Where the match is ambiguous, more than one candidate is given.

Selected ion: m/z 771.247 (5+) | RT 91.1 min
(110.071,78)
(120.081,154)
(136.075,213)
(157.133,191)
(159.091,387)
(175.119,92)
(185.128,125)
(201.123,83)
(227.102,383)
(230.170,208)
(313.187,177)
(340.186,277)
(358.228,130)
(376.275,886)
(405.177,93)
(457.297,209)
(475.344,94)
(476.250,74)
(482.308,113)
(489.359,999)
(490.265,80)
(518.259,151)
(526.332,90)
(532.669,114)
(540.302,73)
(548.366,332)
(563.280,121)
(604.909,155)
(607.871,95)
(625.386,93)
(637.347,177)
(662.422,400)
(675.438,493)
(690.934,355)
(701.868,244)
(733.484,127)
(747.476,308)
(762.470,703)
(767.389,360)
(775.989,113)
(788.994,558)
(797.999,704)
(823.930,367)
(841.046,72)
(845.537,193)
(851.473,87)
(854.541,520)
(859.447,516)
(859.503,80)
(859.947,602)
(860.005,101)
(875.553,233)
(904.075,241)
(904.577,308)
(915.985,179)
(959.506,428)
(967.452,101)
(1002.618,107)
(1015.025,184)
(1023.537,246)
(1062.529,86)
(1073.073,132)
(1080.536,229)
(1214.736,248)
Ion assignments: 175.12 is y1 +R | 482.31 is y4 +PIP | 637.35 is y10(2+) | 701.87 is y11(2+) +E | 767.39 is y12(2+) +M | 823.93 is y13(2+) +I | 859.45 is y14(2+) +A | 915.99 is y15(2+) +L | 959.51 is y16(2+) +S | 1023.54 is y17(2+) +Q | 1073.07 is y18(2+) +V | 358.23 is b1 +[+229.1629]-Q | 457.30 is b2 +V | 625.39 is b4 +PA | 548.37 is b6(2+) +LK[+229.1629] | 604.91 is b7(2+) +I | 662.42 is b8(2+) +D | 690.93 is b9(2+) +G | 747.48 is b10(2+) +I | 798.00 is b11(2+) +T | 854.54 is b12(2+) +I | 904.08 is b13(2+) +V | 851.47 is y7-NH3 | 490.27 is y8-H2O(2+) | 1015.03 is y17-NH3(2+) | 788.99 is b11-H2O(2+) | 845.54 is b12-H2O(2+) | 1002.62 is b15-H2O(2+) | 157.13 is int AL-CO | 185.13 is int AL | 201.12 is int SL | 136.08 is Imm-Y | 230.17 is intact tag | 859.95 is y14(2+) isotope | 904.58 is b13(2+) isotope
ID: [+229.1629]-QVPALK[+229.1629]IDGITIVQSLAIMEYLEETRPIPR
Reliability: 99%
Chemical formula: C169[13C]8H297N41[15N]2O49S
Calculated mass: 3851.2000 Da
Share of listed intensity explained: 57%
Backbone bonds with an ion: 20 of 29
Protein: Maleylacetoacetate isomerase (Gstz1, Q9WVL0)
Residues: 58-87
Species: Mus musculus

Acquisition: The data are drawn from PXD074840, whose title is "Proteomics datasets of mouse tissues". The sample originates from Mus musculus. Recorded for this sample: strain: C57BL/6N; sex: male and female mixed in TMT set. Digest: trypsin. Note that the data were acquired on Orbitrap Exploris 240 with HCD fragmentation.